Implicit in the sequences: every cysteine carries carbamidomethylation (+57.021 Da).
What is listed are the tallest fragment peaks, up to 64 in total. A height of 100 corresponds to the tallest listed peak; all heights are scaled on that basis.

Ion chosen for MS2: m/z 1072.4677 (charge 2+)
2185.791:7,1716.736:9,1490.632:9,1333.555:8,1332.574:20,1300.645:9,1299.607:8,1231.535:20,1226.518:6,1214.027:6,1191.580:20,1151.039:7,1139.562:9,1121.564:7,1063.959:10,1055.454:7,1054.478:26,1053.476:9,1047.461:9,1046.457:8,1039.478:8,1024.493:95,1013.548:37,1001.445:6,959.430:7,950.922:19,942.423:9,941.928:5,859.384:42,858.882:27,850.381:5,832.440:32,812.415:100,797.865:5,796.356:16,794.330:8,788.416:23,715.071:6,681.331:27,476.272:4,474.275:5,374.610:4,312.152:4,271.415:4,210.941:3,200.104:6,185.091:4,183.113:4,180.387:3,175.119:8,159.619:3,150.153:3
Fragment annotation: 175.119 = y1, 681.331 = y5, 794.330 = b9-H2O, 796.356 = y6, 858.882 = y15++, 859.384 = y15++ isotope, 941.928 = y17-H2O++, 942.423 = y17-NH3++, 950.922 = y17++, 959.430 = y7, 1046.457 = y8, 1047.461 = y8 isotope, 1063.959 = precursor-NH3++, 1231.535 = y10, 1332.574 = y11, 1490.632 = y13, 1716.736 = y15
Best candidate: GGEPSPEGTTGQSYN[Deamidated]QYSQR
Confidence: 90%
Modifications: deamidation on N15
Chemical formula: C88H130N26O37
Monoisotopic mass: 2142.9090 Da
Mass error: +5.5 ppm
Intensity explained: 34%
Cleavages seen: 10 of 19
Protein: Fibronectin (FN1, P02751)
Protein's organism: Homo sapiens
Observed mass: 2142.921 Da

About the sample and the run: organism=Homo sapiens. Sample details: run type: fraction series; strain: MHCC97H; material: cells; health: hepatocellular carcinoma; method: Q Exactive, data-dependent LC-MS/MS; fraction: fraction 15. Fragmentation was carried out by HCD.